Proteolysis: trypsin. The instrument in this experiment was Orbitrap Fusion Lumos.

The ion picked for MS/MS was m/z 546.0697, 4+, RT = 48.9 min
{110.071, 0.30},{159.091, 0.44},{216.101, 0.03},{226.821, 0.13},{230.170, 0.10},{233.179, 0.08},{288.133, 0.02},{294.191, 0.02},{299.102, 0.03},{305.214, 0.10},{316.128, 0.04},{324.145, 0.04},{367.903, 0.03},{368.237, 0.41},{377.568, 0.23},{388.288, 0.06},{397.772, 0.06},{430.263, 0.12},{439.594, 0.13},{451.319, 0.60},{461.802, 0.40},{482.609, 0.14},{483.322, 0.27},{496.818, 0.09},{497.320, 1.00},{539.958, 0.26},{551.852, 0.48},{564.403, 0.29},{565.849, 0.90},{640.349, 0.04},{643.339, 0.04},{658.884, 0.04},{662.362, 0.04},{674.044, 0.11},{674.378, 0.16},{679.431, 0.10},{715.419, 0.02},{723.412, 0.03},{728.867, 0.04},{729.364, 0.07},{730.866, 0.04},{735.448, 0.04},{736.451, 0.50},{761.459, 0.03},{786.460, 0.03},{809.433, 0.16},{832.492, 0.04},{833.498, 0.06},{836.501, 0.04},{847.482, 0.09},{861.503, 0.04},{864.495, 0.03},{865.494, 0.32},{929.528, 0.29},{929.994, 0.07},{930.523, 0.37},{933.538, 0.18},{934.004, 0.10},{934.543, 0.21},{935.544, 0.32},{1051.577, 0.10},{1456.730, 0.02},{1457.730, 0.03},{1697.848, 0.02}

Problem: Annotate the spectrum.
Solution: 497.320 b4 2+, 565.849 b5 2+, 451.319 y1, 736.451 y4, 159.091 imm W, 461.802 b3 2+, 865.494 y5, 110.071 imm H, 564.403 y2, 539.958 b9 3+, 377.568 b5 3+, 809.433 b9 2+, 482.609 b7 3+, 439.594 b6 3+, 1051.577 y6, 305.214 cleaved tag, 679.431 y3, 847.482 y5-H2O, 397.772 b2 2+, 658.884 b6 2+, 316.128 WE internal, 324.145 HW internal, 723.412 b7 2+, 288.133 WE-CO internal

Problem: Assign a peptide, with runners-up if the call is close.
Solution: [TMTpro]-K[TMTpro]GQAHWEGDIK[TMTpro]
Probability: 0.99

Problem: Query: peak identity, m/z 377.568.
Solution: m/z 377.568: b5 3+, the first 5 residues (KGQAH), charge 3+.

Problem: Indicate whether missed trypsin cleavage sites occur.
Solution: After K1; 1 in total.

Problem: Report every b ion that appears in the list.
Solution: b2, b3, b4, b5, b6, b7 and b9.

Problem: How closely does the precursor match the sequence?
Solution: By calculation the m/z is 546.0704, which means an error of -1.2 ppm.